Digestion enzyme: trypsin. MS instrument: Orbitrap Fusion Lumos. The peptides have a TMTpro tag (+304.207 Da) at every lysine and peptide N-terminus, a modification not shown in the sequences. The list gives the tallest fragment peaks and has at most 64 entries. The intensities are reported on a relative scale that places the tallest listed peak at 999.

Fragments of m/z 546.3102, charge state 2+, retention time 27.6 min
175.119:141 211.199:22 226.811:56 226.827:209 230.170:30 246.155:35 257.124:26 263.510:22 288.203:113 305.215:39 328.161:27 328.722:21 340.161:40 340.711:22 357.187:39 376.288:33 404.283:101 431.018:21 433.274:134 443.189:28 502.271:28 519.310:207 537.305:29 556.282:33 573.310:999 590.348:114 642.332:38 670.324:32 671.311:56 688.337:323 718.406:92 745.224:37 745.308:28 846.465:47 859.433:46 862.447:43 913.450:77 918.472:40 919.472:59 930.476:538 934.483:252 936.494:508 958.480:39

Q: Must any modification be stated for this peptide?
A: Yes. On the peptide: deamidation on N2.

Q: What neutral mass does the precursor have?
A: (m/z − 1.00728) × 2 = 1090.606 Da.

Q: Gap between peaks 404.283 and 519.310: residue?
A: The match is asparagine (N) with deamidation: gap 115.027, residue mass 115.027.

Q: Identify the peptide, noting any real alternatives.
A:
- VN(+0.98)AQQAR | 99%

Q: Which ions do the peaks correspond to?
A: 175.119 [y1], 246.155 [y2], 257.124 [QQ internal], 305.215 [cleaved tag], 328.161 [AQQ internal], 357.187 [y3-NH3], 376.288 [a1], 404.283 [b1], 443.189 [N(+0.98)AQQ internal], 502.271 [y4], 519.310 [b2], 537.305 [prec-H2O(2+)], 556.282 [y5-NH3], 573.310 [y5], 590.348 [b3], 671.311 [y6-NH3], 688.337 [y6], 718.406 [b4], 846.465 [b5]

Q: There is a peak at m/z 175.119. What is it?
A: The signal at m/z 175.119 is annotated y1: the last residue (R), charge 1+.

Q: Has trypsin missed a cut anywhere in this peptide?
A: Count: 0.

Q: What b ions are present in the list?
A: b1, b2, b3, b4 and b5.

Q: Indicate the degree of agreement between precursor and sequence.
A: The theoretical value, m/z 546.3101, yields a relative error of +0.3 ppm.